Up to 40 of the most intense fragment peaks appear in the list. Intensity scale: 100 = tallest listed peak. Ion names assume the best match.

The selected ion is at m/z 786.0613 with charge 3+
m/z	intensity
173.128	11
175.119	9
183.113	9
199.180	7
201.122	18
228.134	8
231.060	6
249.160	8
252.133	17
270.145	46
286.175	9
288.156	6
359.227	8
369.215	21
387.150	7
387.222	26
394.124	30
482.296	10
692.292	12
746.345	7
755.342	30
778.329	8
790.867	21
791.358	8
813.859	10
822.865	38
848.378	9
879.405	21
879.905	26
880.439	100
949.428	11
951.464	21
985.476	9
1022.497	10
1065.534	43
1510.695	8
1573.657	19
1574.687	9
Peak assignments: 175.12 y1+ +R | 848.38 y6+ | 949.43 y7+ +T | 1573.66 y13+ | 822.87 y14++ +A | 879.41 y15++ +I | 985.48 y17++ +VL | 201.12 b2+ +VT | 288.16 b3+ +S | 387.22 b4+ +V | 778.33 y13-H2O++ | 813.86 y14-H2O++ | 183.11 b2-H2O+ | 270.15 b3-H2O+ | 369.22 b4-H2O+ | 173.13 a2+ | 359.23 a4+ | 286.18 int. SVV | 387.15 int. PSSD | 879.91 y15++ isotope
Peptide call: VTSVVLIAPSSDTHTFNM(ox)HQR
Conf.: 90%
Modified residues: oxidation on M18; Calculated mass: 2355.1641 Da; Mass error: -0.9 ppm; Cleavages seen: 9 of 20; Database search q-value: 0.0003; Order not fixed by the main ion series: V1-T2, V5-L6, P9-H14, F16-Q20

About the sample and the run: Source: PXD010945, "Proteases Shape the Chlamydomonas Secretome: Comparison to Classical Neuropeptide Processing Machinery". Organism(s): Chlamydomonas reinhardtii. Experimental condition: material: soluble secretome of mating gametes; extract: SDS-PAGE gel slice, tryptic digest. For digestion, trypsin was used. For these measurements the instrument was Orbitrap Fusion.